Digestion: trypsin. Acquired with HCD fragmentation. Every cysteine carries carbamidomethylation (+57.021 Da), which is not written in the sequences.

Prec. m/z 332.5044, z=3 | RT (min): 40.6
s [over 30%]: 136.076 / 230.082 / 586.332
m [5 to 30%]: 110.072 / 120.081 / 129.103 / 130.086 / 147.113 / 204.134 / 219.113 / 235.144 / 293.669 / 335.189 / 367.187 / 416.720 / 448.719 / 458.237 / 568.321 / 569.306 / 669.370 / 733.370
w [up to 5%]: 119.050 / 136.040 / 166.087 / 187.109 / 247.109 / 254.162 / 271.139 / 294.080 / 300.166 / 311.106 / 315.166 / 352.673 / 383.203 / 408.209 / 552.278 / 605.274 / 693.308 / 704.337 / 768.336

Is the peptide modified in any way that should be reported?
Yes, report oxidation on M3.

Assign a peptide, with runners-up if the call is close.
* VYM[Oxidation]PREGK (confidence 0.99)

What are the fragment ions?
147.113 (y1) | 204.134 (y2) | 586.332 (y5) | 293.669 (y5^2) | 733.370 (y6) | 367.187 (y6^2) | 448.719 (y7^2) | 129.103 (y1-18) | 130.086 (y1-17) | 187.109 (y2-17) | 315.166 (y3-18) | 568.321 (y5-18) | 569.306 (y5-17) | 669.370 (y6-64) | 335.189 (y6-64^2) | 416.720 (y7-64^2) | 235.144 (a2) | 254.162 (internal PR) | 311.106 (internal YM[Oxidation]) | 383.203 (internal PRE) | 136.076 (immonium Y)

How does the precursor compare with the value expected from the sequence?
That is an error of +0.8 ppm, since the calculated m/z is 332.5041.

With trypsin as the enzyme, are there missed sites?
Count: 1. Location: after R5.

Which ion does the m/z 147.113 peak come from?
That's y1 at m/z 147.113, in other words the last residue (K), charge 1+.

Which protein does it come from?
Spectrin beta chain, non-erythrocytic 1 (SPTBN1, Q01082), residues 380 to 387.